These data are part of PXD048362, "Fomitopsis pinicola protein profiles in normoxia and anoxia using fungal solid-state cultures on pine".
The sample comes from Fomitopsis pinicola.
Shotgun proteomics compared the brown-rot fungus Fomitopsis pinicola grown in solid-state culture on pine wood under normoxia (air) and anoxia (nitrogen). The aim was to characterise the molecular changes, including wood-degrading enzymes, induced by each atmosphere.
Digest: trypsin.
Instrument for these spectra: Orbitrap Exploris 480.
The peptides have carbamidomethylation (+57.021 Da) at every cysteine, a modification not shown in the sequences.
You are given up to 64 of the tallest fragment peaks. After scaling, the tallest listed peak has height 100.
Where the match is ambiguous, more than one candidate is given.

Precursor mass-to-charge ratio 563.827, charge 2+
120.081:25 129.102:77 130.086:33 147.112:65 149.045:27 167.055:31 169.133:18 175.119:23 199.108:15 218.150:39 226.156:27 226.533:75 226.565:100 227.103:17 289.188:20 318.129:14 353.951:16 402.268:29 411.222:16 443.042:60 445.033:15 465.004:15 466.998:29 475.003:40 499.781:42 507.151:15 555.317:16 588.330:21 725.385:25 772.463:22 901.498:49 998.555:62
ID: KPEAIADLAAK
Estimated confidence: near certain, 99%
Modifications: none | Formula: C50H87N13O16 | Explained intensity: 51% | Bonds covered: 7 of 10 | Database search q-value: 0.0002 | Protein: NAD-binding protein (FOMPIDRAFT_127491, S8EYK9) | Location: 37-47 | Neutral mass: 1125.639 Da
Assignments:
129.102	y1-H2O
130.086	y1-NH3
147.112	y1
199.108	int. PE-CO
218.150	y2
226.156	b2
227.103	int. PE
289.188	y3
402.268	y4
411.222	b8-NH3^2
499.781	y10^2
555.317	precursor-NH3^2
725.385	b7
772.463	y8
901.498	y9
998.555	y10